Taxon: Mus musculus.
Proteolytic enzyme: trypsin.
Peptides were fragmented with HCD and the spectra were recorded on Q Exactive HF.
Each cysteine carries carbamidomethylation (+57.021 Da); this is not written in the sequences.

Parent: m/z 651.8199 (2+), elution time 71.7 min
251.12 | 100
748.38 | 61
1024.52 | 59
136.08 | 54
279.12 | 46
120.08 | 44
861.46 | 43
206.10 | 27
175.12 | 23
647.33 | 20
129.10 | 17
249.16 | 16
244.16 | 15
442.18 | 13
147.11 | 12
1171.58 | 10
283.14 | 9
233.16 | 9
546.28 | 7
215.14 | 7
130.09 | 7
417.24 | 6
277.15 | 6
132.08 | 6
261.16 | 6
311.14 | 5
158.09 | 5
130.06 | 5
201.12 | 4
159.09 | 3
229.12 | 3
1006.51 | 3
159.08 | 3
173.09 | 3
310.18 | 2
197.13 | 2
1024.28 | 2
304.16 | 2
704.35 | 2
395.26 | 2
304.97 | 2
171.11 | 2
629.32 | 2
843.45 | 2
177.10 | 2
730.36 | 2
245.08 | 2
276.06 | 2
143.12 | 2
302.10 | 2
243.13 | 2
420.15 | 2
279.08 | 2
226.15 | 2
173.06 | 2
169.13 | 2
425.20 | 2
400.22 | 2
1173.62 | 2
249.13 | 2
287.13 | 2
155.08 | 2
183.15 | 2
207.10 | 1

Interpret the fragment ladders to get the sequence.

The neutral mass is 1301.625 Da for the 2+ precursor at m/z 651.8199.

y series, C-terminal residue first, counted from water plus a proton (19.018):
y1 175.12: +156.10 = R
y2 304.16: +129.04 = E
y3 417.24: +113.08 = L/I
y4 546.28: +129.04 = E
y5 647.33: +101.05 = T
y6 748.38: +101.05 = T
y7 861.46: +113.08 = L/I
y8 1024.52: +163.06 = Y
y9 1171.58: +147.06 = F
Whole peptide (MH+) minus the last y ion: 131.05 = M

Start at 1.007 (a proton) and follow the b series from the N-terminus:
b2 279.12: +278.11 = a gap (could be F + M, in either order)
b3 442.18: +163.06 = Y

For the matched peptide, MFYLTTELER, the calculated mass is 1301.633 Da. The steps do not tell L from I, so the letters chosen there are not shown by the ladders.

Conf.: 99%
Fragment ions: {"120.08": "Imm-F", "136.08": "Imm-Y", "158.09": "y1-NH3", "175.12": "y1", "197.13": "internal-LT-H2O", "215.14": "internal-LT", "243.13": "internal-EL", "249.16": "internal-YL-CO", "251.12": "a2", "277.15": "internal-YL", "279.12": "b2", "283.14": "internal-FY-CO", "287.13": "y2-NH3", "304.16": "y2", "311.14": "internal-FY", "400.22": "y3-NH3", "417.24": "y3", "442.18": "b3", "546.28": "y4", "629.32": "y5-H2O", "647.33": "y5", "748.38": "y6", "843.45": "y7-H2O", "861.46": "y7", "1006.51": "y8-H2O", "1024.52": "y8", "1171.58": "y9"}